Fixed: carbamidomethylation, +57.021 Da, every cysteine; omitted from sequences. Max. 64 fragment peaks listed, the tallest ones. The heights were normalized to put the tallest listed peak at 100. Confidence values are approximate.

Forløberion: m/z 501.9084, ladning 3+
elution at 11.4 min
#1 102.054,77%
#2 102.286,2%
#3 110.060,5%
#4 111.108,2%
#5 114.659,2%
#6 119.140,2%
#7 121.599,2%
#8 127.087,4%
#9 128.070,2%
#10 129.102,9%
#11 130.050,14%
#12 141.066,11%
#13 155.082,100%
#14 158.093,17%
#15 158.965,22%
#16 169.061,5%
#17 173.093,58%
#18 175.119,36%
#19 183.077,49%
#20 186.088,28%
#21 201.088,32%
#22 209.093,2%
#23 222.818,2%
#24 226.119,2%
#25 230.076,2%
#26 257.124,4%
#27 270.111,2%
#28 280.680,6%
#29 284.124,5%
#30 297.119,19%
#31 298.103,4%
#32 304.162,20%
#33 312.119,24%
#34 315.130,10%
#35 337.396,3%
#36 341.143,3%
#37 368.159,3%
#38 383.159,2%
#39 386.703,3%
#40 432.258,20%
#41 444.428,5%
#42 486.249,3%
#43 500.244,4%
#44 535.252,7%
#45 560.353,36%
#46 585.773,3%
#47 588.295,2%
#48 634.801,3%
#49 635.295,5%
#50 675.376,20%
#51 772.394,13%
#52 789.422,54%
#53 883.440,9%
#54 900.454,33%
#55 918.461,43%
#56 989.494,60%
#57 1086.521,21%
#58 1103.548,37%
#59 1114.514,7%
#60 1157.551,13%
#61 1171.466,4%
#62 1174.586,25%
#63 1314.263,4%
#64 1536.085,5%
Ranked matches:
1. EAEANAENDKKER (prob. 99%)
Modified residues: none; Calculated mass: 1502.6961 Da; Backbone bonds with an ion: 10 of 12; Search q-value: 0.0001; Order not shown by the fragments: E1-A2, N5-A6
Fragment annotation: {"y_1": 175.119, "y_2": 304.162, "y_3": 432.258, "y_4": 560.353, "y_4++": 280.680, "y_5": 675.376, "y_6": 789.422, "y_7": 918.461, "y_9": 1103.548, "y_10": 1174.586, "b_2": 201.088, "y_1-NH3": 158.093, "y_6-NH3": 772.394, "y_6-NH3++": 386.703, "y_7-H2O": 900.454, "y_8-H2O++": 486.249, "y_9-NH3": 1086.521, "y_10-NH3": 1157.551, "b_2-H2O": 183.077, "b_3-H2O": 312.119, "b_4-H2O": 383.159, "a_1": 102.054, "a_2": 173.093, "internal-AN": 186.088, "internal-ND": 230.076, "internal-ANA": 257.124, "internal-EAN-H2O": 297.119, "internal-EAN": 315.130}

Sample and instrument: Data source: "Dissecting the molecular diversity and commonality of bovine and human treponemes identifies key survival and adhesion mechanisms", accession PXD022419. The peptides come from proteins digested with trypsin. For these measurements the instrument was Q Exactive.